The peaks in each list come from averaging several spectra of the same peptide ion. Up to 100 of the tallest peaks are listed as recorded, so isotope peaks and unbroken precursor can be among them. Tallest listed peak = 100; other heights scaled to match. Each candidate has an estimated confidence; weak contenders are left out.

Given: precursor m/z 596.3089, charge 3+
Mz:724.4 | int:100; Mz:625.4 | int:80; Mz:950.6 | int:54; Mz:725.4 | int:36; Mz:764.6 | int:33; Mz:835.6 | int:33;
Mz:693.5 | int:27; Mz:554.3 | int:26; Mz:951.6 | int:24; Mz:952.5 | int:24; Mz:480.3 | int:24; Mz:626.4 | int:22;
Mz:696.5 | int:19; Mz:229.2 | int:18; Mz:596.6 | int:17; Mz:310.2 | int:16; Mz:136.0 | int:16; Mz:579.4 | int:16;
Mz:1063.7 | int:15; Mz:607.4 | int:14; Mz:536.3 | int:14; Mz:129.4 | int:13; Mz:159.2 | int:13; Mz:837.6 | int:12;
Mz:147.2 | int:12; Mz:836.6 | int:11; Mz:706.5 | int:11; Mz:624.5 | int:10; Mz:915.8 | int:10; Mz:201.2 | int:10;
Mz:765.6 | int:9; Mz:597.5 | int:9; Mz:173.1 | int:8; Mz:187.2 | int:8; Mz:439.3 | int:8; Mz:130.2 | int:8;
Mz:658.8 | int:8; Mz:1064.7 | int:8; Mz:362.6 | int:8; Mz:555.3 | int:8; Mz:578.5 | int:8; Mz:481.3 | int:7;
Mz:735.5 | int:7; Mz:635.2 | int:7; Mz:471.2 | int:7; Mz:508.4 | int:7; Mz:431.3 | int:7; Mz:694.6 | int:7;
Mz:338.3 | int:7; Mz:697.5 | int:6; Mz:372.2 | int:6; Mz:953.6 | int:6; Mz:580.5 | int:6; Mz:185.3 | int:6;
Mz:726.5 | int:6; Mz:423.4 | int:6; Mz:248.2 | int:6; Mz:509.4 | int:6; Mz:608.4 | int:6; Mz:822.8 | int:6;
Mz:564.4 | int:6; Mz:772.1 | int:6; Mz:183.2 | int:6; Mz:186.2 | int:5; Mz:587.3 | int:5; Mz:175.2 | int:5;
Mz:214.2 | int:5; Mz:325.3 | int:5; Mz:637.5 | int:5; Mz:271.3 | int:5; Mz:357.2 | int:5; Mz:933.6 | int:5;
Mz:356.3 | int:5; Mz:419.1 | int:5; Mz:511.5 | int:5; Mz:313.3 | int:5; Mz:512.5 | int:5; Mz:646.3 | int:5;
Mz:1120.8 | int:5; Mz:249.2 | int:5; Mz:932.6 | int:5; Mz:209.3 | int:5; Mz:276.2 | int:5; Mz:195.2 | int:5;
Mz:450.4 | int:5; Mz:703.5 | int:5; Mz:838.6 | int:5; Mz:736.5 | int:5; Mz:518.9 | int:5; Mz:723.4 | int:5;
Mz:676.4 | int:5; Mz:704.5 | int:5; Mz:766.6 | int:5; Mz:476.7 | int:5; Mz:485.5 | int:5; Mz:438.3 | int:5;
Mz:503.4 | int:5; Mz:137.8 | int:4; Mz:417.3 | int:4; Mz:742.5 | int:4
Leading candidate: HGPFDAVIDAANVGLYK (prob. 99%)
PTMs: none | Formula: C82H123N21O24 | Theoretical neutral mass: 1785.9050 Da | Intensity explained: 59% | Backbone bonds with an ion: 14 of 16 | Residues whose order the peaks leave open: H1-G2, P3-F4
Fragment matches: y1 at 147.2, b2 at 195.2, y2 at 310.2, y3 at 423.4, b4 at 439.3, y4 at 480.3, y4 iso1 at 481.3, b5-H2O at 536.3, b5 at 554.3, b5 iso1 at 555.3, y5 at 579.4, y5 iso1 at 580.5, b6-H2O at 607.4, b6-H2O iso1 at 608.4, b6 at 625.4, b6 iso1 at 626.4, y6 at 693.5, y6 iso1 at 694.6, a7 at 696.5, b7-H2O at 706.5, b7 at 724.4, b7 iso1 at 725.4, y7 at 764.6, y7 iso1 at 765.6, y8 at 835.6, y8 iso1 at 836.6, b8 at 837.6, b8 iso1 at 838.6, y9 at 950.6, y9 iso1 at 951.6, y10 at 1063.7, y10 iso1 at 1064.7

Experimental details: Sample origin: Zea mays. The fragments were produced by HCD. Low-resolution MS/MS; allow 0.5 m/z on fragment masses.